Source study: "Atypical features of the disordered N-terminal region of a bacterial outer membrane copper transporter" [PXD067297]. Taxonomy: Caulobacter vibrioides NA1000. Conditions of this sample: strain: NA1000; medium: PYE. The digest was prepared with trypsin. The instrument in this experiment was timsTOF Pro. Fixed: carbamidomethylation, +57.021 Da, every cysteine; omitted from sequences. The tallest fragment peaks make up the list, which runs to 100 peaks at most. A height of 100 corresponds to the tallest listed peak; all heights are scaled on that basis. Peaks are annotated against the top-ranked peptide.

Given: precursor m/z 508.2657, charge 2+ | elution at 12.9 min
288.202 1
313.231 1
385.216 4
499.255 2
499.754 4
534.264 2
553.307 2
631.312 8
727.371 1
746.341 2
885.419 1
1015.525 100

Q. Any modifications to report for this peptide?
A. No, nothing to report.

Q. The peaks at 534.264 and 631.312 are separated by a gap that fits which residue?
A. Gap: 97.048 | Match: proline (P) | Residue mass: 97.053

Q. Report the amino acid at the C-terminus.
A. Arginine (R)

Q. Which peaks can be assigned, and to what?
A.
* 385.216 = b3
* 499.255 = precursor-H2O++
* 499.754 = precursor-NH3++
* 534.264 = y5
* 553.307 = b5
* 631.312 = y6
* 727.371 = b7
* 746.341 = y7
* 885.419 = y8-NH3
* 1015.525 = precursor

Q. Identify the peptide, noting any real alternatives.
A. IRDPASSNR [firm, 99%]